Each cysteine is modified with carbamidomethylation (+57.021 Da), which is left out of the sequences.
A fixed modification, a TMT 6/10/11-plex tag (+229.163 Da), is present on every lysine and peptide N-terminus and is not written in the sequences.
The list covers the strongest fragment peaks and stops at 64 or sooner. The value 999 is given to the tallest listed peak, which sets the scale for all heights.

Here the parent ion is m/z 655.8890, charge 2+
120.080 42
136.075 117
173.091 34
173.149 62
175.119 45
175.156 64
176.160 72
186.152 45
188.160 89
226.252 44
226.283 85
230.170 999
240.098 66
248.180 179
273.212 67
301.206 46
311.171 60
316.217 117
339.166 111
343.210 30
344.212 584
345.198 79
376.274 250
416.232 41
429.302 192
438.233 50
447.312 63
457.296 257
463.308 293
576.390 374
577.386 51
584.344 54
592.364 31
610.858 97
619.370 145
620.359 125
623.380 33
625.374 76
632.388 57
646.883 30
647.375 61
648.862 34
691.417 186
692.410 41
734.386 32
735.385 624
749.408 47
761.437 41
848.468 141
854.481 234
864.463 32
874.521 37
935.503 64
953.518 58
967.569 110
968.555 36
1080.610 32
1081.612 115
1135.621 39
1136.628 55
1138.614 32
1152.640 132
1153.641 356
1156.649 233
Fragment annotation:
376.274,y1 +K
463.308,y2 +S
576.390,y3 +I
691.417,y4 +D
854.481,y5 +Y
967.569,y6 +I
344.212,b1 +N
457.296,b2 +I
620.359,b3 +Y
735.385,b4 +D
848.468,b5 +I
935.503,b6 +S
316.217,a1
429.302,a2
592.364,a3
646.883,prec-H2O^2
647.375,prec-NH3^2
136.075,Y immonium
230.170,tag ion
Peptide call: NIYDISK
Confidence in the match: firm
Modified residues: only the fixed ones | Calculated monoisotopic mass: 1309.7647 Da | Share of listed intensity explained: 60% | Cleavages seen: 6 of 6 | Source protein: Metastasis-associated protein MTA1 (MTA1, Q13330) | Position in protein: 261-267 | Protein's organism: Homo sapiens | Residues whose order the peaks leave open: none

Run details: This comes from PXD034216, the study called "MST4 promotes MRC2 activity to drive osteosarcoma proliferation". Sample origin: Homo sapiens. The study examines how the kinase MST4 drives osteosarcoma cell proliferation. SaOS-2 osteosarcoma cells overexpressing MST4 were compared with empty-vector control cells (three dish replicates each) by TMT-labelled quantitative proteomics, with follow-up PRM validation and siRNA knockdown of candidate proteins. Proteolysis was carried out with trypsin. MS/MS on Orbitrap Fusion, fragmentation by HCD.